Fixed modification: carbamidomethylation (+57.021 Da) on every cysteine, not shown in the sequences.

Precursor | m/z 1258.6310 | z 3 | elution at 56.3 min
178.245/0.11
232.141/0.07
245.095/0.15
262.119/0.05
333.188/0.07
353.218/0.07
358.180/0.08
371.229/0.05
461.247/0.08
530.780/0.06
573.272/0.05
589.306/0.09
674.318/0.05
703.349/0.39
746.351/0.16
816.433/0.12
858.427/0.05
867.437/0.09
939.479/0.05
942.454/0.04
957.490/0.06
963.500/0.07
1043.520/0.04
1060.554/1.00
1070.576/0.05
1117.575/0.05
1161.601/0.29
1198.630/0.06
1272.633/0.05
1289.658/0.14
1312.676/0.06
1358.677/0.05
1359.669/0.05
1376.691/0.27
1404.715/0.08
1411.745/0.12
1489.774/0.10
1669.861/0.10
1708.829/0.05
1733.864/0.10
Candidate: VGLTVTEQELQNVLNEGTDPM(+15.99)LSQTPFINQQTGR
Confidence in the match: 99%
Theoretical neutral mass: 3772.8578 Da
Precursor mass error: +3.5 ppm
Intensity explained: 88%
Stretches of unproven order: V1-T4, V5-E9, L14-D19, P20-M21, G33-R34
Labelled peaks: 1060.554 y(9), 703.349 y(6), 1161.601 y(10), 1376.691 y(12), 245.095 PM(+15.99) internal, 1289.658 y(11), 816.433 y(7), 1411.745 b(13), 1669.861 y(15)-CH4SO, 1733.864 y(15), 1489.774 y(13), 867.437 y(15)^2, 589.306 y(5), 358.180 PM(+15.99)L internal, 461.247 y(4), 333.188 y(3), 232.141 y(2), 963.500 y(8), 353.218 b(4)-H2O, 530.780 y(9)^2, 1312.676 b(12), 1198.630 b(11), 957.490 b(9), 1272.633 y(11)-NH3, 1359.669 y(12)-NH3, 674.318 PM(+15.99)LSQT internal, 573.272 PM(+15.99)LSQ internal, 1070.576 b(10), 1358.677 y(12)-H2O, 858.427 y(15)-H2O^2, 371.229 b(4), 939.479 b(9)-H2O, 1043.520 y(9)-NH3

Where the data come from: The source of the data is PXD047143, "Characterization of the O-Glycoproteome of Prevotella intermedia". Sample species: Prevotella intermedia ATCC 25611 = DSM 20706. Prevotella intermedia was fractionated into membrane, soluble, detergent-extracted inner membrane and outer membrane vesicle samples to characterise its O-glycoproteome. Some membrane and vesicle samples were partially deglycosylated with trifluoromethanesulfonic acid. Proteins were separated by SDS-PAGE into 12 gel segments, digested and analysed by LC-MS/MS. Experimental condition: strain: ATCC 25611. Proteins were cut into peptides with trypsin. Analysis was carried out on Orbitrap Fusion Lumos.